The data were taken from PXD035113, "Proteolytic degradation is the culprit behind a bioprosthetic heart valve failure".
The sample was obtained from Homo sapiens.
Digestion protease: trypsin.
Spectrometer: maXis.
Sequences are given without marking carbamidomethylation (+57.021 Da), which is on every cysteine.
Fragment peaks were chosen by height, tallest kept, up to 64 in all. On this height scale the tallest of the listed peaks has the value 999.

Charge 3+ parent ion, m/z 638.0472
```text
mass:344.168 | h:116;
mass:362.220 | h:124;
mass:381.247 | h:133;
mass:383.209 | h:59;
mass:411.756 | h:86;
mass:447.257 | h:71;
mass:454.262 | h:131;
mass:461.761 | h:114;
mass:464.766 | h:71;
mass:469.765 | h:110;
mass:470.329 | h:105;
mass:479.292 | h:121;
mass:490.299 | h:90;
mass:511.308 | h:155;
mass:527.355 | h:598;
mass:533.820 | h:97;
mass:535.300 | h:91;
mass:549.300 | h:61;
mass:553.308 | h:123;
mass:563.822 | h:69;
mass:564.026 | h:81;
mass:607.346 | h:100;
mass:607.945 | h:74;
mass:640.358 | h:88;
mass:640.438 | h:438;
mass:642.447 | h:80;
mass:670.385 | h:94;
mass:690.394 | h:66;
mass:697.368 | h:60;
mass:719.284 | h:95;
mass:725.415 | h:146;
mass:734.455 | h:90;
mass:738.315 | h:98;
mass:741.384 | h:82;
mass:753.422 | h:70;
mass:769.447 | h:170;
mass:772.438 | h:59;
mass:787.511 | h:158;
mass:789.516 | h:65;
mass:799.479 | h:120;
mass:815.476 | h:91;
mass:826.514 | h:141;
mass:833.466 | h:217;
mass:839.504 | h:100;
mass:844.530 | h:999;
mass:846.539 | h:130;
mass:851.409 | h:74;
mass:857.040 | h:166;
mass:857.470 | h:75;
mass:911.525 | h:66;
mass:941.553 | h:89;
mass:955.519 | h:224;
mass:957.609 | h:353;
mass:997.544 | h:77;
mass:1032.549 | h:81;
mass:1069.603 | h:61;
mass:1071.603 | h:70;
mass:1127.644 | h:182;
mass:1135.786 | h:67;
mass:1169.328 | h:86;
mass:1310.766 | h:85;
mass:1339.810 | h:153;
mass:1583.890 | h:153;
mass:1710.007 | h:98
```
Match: TTIEKPVWLGFLGPIIK 0.99
PTMs: none; Molecular formula: C94H150N20O22; Precursor mass error: -1.9 ppm; Matched intensity: 46%; Cleavages seen: 11 of 16; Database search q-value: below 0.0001; Measured neutral mass: 1911.120 Da; Residues whose order the peaks leave open: I3-E4, P14-K17
Labelled peaks:
844.530 → y8
527.355 → y5
640.438 → y6
957.609 → y9
955.519 → b8
769.447 → b7
787.511 → y7
1339.810 → y12
381.247 → int LGPI
454.262 → int EKPV
553.308 → int PVWLG
470.329 → y4
1710.007 → y15
670.385 → b6
734.455 → y13^2
383.209 → int PVW